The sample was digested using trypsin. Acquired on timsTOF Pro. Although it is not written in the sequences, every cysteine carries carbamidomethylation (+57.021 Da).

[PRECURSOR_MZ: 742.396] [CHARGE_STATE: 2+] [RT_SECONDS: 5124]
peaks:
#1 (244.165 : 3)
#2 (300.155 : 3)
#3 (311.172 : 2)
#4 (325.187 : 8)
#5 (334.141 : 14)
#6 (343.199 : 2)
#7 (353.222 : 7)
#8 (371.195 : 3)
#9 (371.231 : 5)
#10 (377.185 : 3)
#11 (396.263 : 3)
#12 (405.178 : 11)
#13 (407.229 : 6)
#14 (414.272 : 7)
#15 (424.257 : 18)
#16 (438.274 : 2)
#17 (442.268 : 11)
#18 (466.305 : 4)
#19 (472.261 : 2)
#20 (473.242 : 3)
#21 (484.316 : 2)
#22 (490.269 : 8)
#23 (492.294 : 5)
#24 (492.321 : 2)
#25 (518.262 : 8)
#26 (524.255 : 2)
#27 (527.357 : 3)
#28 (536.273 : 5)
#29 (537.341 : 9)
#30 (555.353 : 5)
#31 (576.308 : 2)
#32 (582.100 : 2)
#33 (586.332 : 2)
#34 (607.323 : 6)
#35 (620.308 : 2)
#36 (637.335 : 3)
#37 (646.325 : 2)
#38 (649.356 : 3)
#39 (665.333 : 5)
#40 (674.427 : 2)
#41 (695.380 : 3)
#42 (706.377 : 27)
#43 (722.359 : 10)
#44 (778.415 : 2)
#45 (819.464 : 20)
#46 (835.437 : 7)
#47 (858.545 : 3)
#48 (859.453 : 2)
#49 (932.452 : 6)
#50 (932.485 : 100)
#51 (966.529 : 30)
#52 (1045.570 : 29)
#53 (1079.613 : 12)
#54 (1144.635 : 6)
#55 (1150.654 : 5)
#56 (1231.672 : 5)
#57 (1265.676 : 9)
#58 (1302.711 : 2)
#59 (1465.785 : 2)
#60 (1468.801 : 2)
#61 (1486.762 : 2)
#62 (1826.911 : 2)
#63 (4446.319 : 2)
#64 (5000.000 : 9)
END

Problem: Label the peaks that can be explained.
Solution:
| m/z | ion |
|---|---|
| 244.165 | y(2)+ |
| 407.229 | y(3)+ |
| 536.273 | y(4)+ |
| 649.356 | y(5)+ |
| 706.377 | y(6)+ |
| 819.464 | y(7)+ |
| 966.529 | y(8)+ |
| 1079.613 | y(9)+ |
| 1150.654 | y(10)+ |
| 1265.676 | y(11)+ |
| 334.141 | b(3)+ |
| 405.178 | b(4)+ |
| 518.262 | b(5)+ |
| 665.333 | b(6)+ |
| 778.415 | b(7)+ |
| 835.437 | b(8)+ |
| 377.185 | a(4)+ |
| 490.269 | a(5)+ |
| 637.335 | a(6)+ |
| 300.155 | int. DAL |
| 371.195 | int. ADAL |

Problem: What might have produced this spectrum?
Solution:
* FADALFLGLEYPK - confident, 99%